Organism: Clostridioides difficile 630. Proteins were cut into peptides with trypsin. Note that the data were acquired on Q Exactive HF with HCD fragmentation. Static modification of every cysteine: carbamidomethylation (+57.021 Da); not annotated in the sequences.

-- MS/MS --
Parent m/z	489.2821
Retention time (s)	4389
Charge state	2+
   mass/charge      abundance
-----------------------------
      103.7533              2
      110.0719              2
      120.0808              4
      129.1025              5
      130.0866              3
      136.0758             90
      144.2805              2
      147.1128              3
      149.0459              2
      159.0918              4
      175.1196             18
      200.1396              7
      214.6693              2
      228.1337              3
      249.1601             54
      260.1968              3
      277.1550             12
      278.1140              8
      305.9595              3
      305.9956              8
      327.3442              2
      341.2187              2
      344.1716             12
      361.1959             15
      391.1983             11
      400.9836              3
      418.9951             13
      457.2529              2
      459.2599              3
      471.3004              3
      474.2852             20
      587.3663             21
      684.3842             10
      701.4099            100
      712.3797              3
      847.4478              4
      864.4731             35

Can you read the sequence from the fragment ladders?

The neutral mass is 976.550 Da for the 2+ precursor at m/z 489.2821.

y series from the C-terminal end, starting value H2O + H+ (19.018):
y1 175.1196: +156.1018 = R
y2 361.1959: +186.0763 = W
y3 474.2852: +113.0893 = L/I
y4 587.3663: +113.0811 = L/I
y5 701.4099: +114.0436 = N
y6 864.4731: +163.0632 = Y
From: last y ion; to: whole peptide (MH+); difference: 113.08 = L/I

The b-ion series, read from the N-terminus, with a start of 1.007 (one proton):
b2 277.1550: +276.1477 = tentatively L/I + Y, order unknown
b3 391.1983: +114.0433 = N

The peptide assignment is LYNLIWR, for which the calculated mass is 976.549 Da. Caveat: nothing in these steps tells L from I.

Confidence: 0.99
Fragment assignments: 701.4099 (y5), 136.0758 (Y immonium), 249.1601 (a2), 864.4731 (y6), 587.3663 (y4), 474.2852 (y3), 175.1196 (y1), 361.1959 (y2), 277.1550 (b2), 344.1716 (y2-17), 391.1983 (b3), 684.3842 (y5-17), 278.1140 (int YN), 200.1396 (int NL-28), 159.0918 (W immonium), 847.4478 (y6-17), 228.1337 (int NL), 457.2529 (y3-17), 341.2187 (int NLI)